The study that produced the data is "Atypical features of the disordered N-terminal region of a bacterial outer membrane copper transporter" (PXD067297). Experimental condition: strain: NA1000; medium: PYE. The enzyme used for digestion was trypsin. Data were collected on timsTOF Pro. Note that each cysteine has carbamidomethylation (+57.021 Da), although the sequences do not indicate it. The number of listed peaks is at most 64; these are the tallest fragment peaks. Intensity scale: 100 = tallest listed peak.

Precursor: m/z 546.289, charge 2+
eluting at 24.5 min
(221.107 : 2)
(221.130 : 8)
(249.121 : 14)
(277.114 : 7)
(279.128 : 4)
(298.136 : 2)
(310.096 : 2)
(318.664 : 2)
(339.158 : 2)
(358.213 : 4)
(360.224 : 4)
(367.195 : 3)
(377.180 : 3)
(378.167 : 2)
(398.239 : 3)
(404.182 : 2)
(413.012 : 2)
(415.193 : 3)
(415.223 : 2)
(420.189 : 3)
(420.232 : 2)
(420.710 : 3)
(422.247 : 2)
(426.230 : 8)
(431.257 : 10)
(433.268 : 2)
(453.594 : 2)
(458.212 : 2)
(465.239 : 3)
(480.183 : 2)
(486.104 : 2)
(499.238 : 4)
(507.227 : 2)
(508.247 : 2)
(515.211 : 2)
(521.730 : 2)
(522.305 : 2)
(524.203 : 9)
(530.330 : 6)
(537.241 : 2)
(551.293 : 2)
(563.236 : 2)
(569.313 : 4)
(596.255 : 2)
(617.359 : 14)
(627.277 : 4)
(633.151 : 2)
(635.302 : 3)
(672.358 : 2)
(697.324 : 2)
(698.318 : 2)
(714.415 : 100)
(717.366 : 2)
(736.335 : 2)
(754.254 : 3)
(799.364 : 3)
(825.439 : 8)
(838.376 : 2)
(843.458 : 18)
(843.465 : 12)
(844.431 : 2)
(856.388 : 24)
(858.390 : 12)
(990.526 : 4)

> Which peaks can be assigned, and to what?
a2 at 221.130, b2 at 249.121, y4 at 360.224, b3 at 378.167, y5 at 431.257, y6 at 530.330, y7 at 617.359, y8 at 714.415, y9-H2O at 825.439, y9 at 843.458, y10 at 990.526

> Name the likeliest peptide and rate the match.
* TFEPSVAAAAK: 99%

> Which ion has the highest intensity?
The m/z 714.415 peak is y8, meaning the last 8 residues (PSVAAAAK), charge 1+.

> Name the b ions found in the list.
b2 and b3.